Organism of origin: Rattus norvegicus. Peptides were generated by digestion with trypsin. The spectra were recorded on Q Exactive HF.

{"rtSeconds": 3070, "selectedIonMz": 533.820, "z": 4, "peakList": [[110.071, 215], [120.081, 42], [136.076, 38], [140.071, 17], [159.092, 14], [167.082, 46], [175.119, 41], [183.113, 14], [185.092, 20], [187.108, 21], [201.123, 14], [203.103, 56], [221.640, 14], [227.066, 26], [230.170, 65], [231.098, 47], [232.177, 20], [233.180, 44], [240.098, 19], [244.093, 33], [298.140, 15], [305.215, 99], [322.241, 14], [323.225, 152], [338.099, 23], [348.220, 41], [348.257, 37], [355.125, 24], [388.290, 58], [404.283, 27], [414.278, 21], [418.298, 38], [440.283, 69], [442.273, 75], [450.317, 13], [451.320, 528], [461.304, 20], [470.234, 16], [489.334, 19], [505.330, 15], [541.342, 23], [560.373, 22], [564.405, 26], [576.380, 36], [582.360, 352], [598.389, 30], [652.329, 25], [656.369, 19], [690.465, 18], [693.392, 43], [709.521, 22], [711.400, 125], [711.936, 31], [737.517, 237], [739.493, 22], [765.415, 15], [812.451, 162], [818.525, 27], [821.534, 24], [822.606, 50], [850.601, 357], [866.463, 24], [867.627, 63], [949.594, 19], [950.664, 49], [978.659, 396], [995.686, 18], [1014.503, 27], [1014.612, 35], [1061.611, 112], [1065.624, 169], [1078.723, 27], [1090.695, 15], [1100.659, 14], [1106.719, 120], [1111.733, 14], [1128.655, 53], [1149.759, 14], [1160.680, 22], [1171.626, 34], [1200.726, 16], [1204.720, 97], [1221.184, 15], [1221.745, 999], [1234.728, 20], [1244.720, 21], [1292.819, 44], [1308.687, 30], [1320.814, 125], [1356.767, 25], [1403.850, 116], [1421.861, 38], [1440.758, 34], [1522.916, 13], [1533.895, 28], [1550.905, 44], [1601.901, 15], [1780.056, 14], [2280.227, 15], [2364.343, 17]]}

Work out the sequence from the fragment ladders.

The uncharged mass of the precursor at m/z 533.820 (4+) is 2131.251 Da.

y ladder, read from the C-terminal end, beginning with water plus a proton (19.018):
y1 451.320: +432.302 = K(+304.21)
y2 582.360: +131.040 = M
y3 711.400: +129.040 = E
y4 812.451: +101.051 = T
Going from the last y ion to the whole peptide (MH+): 1319.81 = unidentified residues

b ladder, read from the N-terminal end, beginning with a proton (1.007):
b1 737.517: +736.510 = K(+304.21) with the terminal +304.21
b2 850.601: +113.084 = L/I
b3 978.659: +128.058 = Q
b4 1106.719: +128.060 = Q
b5 1221.745: +115.026 = D
b6 1320.814: +99.069 = V
b7 1421.861: +101.047 = T
b8 1550.905: +129.044 = E
Gap between the last b ion and the whole peptide (MH+, less water): 563.34 = tentatively K(+304.21) + M, order unknown

[TMTpro]-K[TMTpro]LQQDVTEMK[TMTpro] is the matched peptide, and its calculated mass is 2131.249 Da. The steps do not tell L from I, so the letters chosen there are not shown by the ladders.

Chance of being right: 99%
Annotated peaks:
451.32 y1
582.36 y2
711.40 y3
812.45 y4
737.52 b1
850.60 b2
978.66 b3
1106.72 b4
1221.75 b5
1320.81 b6
1421.86 b7
1550.91 b8
693.39 y3-H2O
1204.72 b5-NH3
1403.85 b7-H2O
709.52 a1
822.61 a2
950.66 a3
1078.72 a4
1292.82 a6
1522.92 a8
183.11 int(VT-H2O)
201.12 int(VT)
203.10 int(TE-CO)
231.10 int(TE)
244.09 int(QD)
305.22 whole tag